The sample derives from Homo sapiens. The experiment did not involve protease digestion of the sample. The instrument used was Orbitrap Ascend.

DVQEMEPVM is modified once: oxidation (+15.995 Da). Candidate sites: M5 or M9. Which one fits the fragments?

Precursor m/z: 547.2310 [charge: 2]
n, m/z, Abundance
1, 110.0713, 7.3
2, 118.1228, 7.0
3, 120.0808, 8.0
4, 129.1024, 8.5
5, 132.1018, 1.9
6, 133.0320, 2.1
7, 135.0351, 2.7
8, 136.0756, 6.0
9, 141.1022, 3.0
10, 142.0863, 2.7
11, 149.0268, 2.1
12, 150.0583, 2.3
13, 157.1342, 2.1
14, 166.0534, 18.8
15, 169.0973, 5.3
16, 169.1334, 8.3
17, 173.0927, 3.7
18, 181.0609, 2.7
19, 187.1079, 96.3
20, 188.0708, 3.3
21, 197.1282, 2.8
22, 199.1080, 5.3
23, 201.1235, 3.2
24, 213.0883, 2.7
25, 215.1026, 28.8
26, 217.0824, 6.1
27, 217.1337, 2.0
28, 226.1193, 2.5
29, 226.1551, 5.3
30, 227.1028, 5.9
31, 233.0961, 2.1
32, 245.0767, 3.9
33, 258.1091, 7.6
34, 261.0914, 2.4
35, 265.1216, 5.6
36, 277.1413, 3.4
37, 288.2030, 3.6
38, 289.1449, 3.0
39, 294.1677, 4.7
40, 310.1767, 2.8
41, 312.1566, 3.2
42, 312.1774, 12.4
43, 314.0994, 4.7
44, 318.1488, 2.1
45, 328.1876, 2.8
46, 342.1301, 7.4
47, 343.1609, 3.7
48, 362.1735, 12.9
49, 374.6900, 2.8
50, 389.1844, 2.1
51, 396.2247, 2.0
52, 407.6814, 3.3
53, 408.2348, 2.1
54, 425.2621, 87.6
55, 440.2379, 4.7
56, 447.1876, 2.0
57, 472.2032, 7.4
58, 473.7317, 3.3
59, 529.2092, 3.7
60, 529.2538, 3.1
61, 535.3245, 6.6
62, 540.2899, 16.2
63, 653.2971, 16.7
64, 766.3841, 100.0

For y1 at 166.0534, y2 at 265.1216 and y3 at 362.1735, M9 gives a match and placement on M5 gives none. So it is M9: DVQEMEPVM[Oxidation].

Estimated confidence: 99%
Identified fragments: y1 = 166.0534 | a2 = 187.1079 | y2-CH4SO = 201.1235 | b2 = 215.1026 | y2 = 265.1216 | b3 = 343.1609 | y3 = 362.1735 | b4 = 472.2032
Probable co-eluting peptide: DVIPEDHRL/2 at m/z 547.29, with y1 = 132.1018 | y2 = 288.2030 | b3 = 328.1876 | y3 = 425.2621 | y4 = 540.2899 | y6 = 766.3841